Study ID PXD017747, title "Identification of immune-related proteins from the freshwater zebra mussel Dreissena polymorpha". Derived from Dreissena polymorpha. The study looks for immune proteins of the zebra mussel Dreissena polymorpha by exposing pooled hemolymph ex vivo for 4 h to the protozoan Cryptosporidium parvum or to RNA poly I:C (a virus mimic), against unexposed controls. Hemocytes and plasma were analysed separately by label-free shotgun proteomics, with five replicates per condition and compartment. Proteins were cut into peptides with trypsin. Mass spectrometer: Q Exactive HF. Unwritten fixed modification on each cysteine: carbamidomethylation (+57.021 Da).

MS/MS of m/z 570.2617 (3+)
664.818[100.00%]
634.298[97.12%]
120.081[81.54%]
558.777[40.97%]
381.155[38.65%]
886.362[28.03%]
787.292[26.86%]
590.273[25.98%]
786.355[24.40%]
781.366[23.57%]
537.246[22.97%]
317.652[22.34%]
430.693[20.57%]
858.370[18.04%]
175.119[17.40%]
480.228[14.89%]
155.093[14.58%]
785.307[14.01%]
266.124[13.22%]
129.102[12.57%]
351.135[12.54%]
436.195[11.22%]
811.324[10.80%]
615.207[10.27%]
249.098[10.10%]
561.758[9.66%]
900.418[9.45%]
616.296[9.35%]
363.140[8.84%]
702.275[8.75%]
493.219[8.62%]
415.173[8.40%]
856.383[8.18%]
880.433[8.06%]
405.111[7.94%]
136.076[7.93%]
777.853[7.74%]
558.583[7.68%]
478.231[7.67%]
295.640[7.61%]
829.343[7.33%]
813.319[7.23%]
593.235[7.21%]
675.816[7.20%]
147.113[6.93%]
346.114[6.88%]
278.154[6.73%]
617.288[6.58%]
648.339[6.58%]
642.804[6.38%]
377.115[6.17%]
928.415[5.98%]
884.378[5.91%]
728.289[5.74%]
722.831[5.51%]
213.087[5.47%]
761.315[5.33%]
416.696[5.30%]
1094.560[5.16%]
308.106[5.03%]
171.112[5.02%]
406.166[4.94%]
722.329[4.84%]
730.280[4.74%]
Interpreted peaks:
175.119: y1 +R
436.195: y3 +CT
537.246: y4 +T
634.298: y5 +P
317.652: y5++
781.366: y6 +F
880.433: y7 +V
1094.560: y9 +IT
616.296: y10++ +D[Cation:Na]
664.818: y11++ +P
722.329: y12++ +D
786.355: y13++ +Q
266.124: b2 +HQ
381.155: b3 +D
615.207: b5 +PD[Cation:Na]
308.106: b5++
728.289: b6 +I
829.343: b7 +T
415.173: b7++
928.415: b8 +V
777.853: y13-NH3++
249.098: b2-NH3
363.140: b3-H2O
811.324: b7-H2O
406.166: b7-H2O++
900.418: a8
213.087: int DP
120.081: Imm-F
722.831: y12++ iso1
Top hit: HQDPDITVFPTCTR plus a sodium ion in place of a proton (+21.982 Da), site not determined
Confidence: 90%
Also possible: none found